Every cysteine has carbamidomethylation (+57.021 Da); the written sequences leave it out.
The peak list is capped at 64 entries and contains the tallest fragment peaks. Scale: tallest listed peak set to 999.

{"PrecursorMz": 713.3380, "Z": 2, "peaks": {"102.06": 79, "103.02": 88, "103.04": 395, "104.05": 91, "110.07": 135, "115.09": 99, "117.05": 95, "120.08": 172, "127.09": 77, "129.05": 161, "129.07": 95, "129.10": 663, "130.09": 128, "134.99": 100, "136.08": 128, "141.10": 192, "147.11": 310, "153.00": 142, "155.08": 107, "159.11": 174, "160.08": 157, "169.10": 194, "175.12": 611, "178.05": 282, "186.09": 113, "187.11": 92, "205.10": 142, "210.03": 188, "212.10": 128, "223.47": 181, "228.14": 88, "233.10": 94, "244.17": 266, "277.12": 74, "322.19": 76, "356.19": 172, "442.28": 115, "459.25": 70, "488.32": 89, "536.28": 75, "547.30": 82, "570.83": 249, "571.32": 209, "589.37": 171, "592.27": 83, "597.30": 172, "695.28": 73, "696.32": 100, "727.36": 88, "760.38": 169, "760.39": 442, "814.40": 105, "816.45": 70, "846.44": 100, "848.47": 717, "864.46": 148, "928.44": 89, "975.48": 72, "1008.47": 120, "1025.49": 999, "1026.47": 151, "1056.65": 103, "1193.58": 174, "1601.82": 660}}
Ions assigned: 104.05 -> immonium M | 120.08 -> immonium F | 129.10 -> y1-H2O | 130.09 -> y1-NH3 | 147.11 -> y1 | 205.10 -> a2 | 233.10 -> b2 | 597.30 -> y12^2 | 727.36 -> y7 | 814.40 -> y8 | 928.44 -> y9 | 1008.47 -> y10-NH3 | 1025.49 -> y10 | 1193.58 -> y12
Ranking: {"MTPAPNSTSSFASK": "90%"}
Mods: none
Chemical formula: C60H96N16O22S
Theoretical neutral mass: 1424.6606 Da
Error: +0.6 ppm
Explained intensity: 28%
Bond coverage: 6 of 13
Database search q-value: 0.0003
Source protein: Respiration factor 2 (RSF2, P46974)
Neutral mass: 1424.661 Da
Residues whose order the peaks leave open: M1-T2, P3-A4, T8-S13

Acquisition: The study's record names Chlamydomonas reinhardtii and Saccharomyces cerevisiae. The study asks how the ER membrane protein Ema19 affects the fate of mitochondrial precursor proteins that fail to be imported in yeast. Sample conditions: material: cell lysate; medium: full medium with 2% glucose; extract: GFP-Trap co-immunoprecipitation, on-bead tryptic digest. The protease used was trypsin. These spectra were measured on Q Exactive HF. Multiply charged fragments may be listed at their singly charged m/z, since the data were charge-deconvoluted.